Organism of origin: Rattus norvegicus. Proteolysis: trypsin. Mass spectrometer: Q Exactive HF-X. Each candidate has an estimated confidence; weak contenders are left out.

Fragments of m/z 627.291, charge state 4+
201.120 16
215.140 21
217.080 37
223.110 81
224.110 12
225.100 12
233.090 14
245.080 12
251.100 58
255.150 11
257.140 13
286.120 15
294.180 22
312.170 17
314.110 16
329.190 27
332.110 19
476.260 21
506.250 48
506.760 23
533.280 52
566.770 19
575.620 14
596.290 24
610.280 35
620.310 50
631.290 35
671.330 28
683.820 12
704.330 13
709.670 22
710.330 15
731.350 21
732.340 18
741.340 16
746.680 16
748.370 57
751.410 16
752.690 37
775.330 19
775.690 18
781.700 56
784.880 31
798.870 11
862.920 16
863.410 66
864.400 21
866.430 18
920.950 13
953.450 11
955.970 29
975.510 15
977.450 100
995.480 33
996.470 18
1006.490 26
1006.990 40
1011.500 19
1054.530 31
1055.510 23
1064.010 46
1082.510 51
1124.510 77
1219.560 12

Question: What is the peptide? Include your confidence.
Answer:
1. YSEDTADRPPLHFNDQSGFGPR, 99%

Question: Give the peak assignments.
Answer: internal-SE (217.08) | a2 (223.11) | b2-H2O (233.09) | b2 (251.10) | y2-NH3 (255.15) | y3-NH3 (312.17) | y3 (329.19) | internal-SED (332.11) | y4 (476.26) | y5 (533.28) | y15+++ (575.62) | y6 (620.31) | y11++ (631.29) | y18+++ (671.33) | y19+++ (709.67) | y7-NH3 (731.35) | y7 (748.37) | y20+++ (752.69) | y21+++ (781.70) | y14++ (784.88) | y15++ (862.92) | y8 (863.41) | y17++ (955.97) | y9 (977.45) | y18++ (1006.49) | y18++ M+1 (1006.99) | y19-NH3++ (1055.51) | y19++ (1064.01) | y10 (1124.51)